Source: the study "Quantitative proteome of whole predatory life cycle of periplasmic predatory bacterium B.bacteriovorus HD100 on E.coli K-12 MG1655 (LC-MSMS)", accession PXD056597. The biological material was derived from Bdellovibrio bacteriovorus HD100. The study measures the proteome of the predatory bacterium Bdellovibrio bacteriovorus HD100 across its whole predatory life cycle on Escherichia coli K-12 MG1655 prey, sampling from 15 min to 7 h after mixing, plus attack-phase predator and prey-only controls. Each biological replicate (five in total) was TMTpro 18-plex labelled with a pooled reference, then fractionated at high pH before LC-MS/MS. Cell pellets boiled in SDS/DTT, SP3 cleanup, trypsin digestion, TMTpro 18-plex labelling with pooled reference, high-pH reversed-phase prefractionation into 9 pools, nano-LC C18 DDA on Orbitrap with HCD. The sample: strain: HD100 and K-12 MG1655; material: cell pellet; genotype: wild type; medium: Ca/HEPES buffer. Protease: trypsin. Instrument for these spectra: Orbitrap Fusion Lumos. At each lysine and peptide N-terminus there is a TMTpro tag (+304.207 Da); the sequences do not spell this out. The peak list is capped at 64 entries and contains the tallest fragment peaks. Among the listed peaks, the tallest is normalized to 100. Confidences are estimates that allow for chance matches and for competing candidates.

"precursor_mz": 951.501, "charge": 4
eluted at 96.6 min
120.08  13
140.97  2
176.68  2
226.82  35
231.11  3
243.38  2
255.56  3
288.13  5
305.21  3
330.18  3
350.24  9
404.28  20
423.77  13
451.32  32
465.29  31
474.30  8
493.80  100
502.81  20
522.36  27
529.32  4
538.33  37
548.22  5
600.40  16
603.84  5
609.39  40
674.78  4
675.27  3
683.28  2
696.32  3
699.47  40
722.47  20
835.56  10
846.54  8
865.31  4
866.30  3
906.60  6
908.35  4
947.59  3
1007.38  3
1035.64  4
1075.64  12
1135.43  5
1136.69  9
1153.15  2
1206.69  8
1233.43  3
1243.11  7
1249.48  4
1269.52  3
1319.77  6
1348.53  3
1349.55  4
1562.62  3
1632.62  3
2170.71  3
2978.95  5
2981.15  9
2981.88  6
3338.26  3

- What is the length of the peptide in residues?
  Residues: 31.

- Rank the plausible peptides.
  VPVVFTGAMIPMGFDDSDAAQNVTEALLSAK
Confidence: firm, 99%
Other contenders: nothing close

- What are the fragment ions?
  699.47	b4
609.39	y3
451.32	y1
522.36	y2
404.28	b1
722.47	y4
600.40	b3
120.08	imm. F
1075.64	b8
835.56	y5
1136.69	y8
846.54	b5
1206.69	b9
1319.77	b10
906.60	y6
548.22	internal-PMGFD
1035.64	y7
947.59	b6
305.21	cleaved tag

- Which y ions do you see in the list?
  y1, y2, y3, y4, y5, y6, y7 and y8.

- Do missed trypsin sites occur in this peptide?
  None present.

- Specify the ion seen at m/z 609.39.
  m/z 609.39 is labelled y3, which refers to the last 3 residues (SAK), charge 1+.

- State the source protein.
  Asparaginase (aspG, Q6MHB7), residues 110 to 140.